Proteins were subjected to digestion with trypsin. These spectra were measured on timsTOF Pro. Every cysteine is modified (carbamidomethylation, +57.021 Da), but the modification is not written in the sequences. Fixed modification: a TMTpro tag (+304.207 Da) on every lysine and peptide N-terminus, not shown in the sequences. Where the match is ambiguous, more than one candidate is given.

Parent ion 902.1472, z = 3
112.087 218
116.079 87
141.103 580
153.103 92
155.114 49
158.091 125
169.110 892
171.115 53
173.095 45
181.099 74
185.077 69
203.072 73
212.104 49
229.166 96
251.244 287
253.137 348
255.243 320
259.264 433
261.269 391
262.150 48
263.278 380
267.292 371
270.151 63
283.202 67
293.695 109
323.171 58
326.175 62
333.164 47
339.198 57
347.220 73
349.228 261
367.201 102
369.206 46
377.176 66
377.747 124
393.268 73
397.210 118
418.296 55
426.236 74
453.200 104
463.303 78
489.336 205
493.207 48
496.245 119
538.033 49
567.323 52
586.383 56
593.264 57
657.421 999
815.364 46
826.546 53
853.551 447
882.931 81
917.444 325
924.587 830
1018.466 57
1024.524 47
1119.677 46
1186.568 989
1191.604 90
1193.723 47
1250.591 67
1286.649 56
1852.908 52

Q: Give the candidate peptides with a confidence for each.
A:
- IAPAPVAPATPEVPATPNITDDSR (0.90)

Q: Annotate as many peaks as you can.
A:
112.087 → imm R-17
158.091 → y1-17
262.150 → y2
377.176 → y3
397.210 → internal-EVPA
418.296 → b1
426.236 → internal-TPNI
489.336 → b2
586.383 → b3
593.264 → y5
657.421 → b4
853.551 → b6
917.444 → y8
924.587 → b7
1018.466 → y9
1024.524 → y20^2+
1186.568 → y11
1193.723 → b10

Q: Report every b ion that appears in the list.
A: b1, b2, b3, b4, b6, b7 and b10.

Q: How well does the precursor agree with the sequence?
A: Theoretical m/z = 902.1541, thus error = -7.6 ppm.

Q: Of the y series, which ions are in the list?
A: y2, y3, y5, y8, y9, y11 and y20.